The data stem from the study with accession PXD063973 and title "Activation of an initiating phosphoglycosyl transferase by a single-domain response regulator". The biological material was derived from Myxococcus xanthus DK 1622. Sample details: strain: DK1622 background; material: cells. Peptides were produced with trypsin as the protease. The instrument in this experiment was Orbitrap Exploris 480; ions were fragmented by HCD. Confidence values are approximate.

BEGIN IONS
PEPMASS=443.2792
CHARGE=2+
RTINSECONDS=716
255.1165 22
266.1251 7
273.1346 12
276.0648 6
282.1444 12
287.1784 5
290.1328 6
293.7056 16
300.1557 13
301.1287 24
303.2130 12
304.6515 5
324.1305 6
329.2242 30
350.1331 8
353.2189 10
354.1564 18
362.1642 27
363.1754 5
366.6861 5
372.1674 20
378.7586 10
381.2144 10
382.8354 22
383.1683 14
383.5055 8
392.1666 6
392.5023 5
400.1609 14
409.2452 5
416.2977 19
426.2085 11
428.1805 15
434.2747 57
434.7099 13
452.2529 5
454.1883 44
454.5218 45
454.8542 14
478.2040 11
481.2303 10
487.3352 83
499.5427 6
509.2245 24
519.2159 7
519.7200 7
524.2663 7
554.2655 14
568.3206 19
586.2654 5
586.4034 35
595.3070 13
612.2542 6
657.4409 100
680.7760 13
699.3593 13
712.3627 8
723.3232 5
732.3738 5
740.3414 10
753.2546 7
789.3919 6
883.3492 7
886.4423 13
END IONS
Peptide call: EVAVAIKR
Certainty: 99%
Modifications: none; Molecular formula: C39H72N12O11; Precursor error: -0.6 ppm; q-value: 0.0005; Residues the ladder does not order: K7-R8
Peak annotations:
y6 657.4409
y4 487.3352
parent-H2O^2 434.2747
y5 586.4034
y6^2 329.2242
y3 416.2977
y5^2 293.7056
b3 300.1557
b3-H2O 282.1444
y2 303.2130
b4-H2O 381.2144
y7^2 378.7586
b5-H2O 452.2529